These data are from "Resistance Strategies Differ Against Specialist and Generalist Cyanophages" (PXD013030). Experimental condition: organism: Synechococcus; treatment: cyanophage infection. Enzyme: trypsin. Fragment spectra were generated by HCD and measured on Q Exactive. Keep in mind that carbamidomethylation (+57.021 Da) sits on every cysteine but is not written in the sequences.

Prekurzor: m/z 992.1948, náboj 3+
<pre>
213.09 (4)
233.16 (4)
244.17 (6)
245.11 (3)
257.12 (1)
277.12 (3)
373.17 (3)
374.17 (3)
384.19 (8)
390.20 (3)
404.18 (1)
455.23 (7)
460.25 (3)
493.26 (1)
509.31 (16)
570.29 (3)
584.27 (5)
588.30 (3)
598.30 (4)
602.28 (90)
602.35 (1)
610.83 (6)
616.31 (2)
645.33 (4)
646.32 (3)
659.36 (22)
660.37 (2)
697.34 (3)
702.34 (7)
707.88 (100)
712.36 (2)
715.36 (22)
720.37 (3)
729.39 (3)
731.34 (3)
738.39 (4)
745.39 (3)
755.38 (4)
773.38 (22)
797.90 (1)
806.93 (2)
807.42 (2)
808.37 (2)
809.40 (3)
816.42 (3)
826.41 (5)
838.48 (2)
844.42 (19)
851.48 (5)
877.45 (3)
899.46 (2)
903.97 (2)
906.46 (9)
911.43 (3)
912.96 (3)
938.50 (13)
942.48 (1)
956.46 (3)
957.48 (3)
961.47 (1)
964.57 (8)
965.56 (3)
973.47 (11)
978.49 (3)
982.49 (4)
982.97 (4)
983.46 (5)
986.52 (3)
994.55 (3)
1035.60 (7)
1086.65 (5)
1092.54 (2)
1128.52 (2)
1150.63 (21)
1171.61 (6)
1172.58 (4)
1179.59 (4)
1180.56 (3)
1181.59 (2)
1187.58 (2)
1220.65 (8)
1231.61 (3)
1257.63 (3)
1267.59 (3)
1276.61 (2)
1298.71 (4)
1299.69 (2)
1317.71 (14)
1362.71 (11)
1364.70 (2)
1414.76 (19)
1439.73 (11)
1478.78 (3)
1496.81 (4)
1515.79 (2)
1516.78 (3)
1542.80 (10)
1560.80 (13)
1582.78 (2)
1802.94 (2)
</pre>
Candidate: IVLQHM[Oxidation]LIADPDPTPPPEGVSLEPPAPK
Conf.: 95%
Not ruled out: none
Mods: oxidation on M6; Calculated monoisotopic mass: 2973.5521 Da; Share of listed intensity explained: 44%; Observed mass: 2973.563 Da; Peptide ends: one end was not made by the enzyme; Residues whose order the peaks leave open: I1-M6, P11-D12, P17-E18, G19-V20, S21-E23, P24-A26, P27-K28
Interpreted peaks:
  213.09 internal-DP
  244.17 y2
  373.17 internal-EGVS
  509.31 y5
  610.83 y12++
  659.36 y13++
  707.88 y14++
  738.39 b6
  806.93 y16++
  838.48 y8
  851.48 b7
  903.97 y18-H2O++
  912.96 y18++
  964.57 b8
  982.49 b18-NH3++
  986.52 precursor-NH3+++
  994.55 y10
  1035.60 b9
  1150.63 b10
  1220.65 y12
  1298.71 b12-CH4SO
  1299.69 y13-H2O
  1317.71 y13
  1362.71 b12
  1414.76 y14
  1496.81 b14-CH4SO
  1515.79 y15
  1542.80 b14-H2O
  1560.80 b14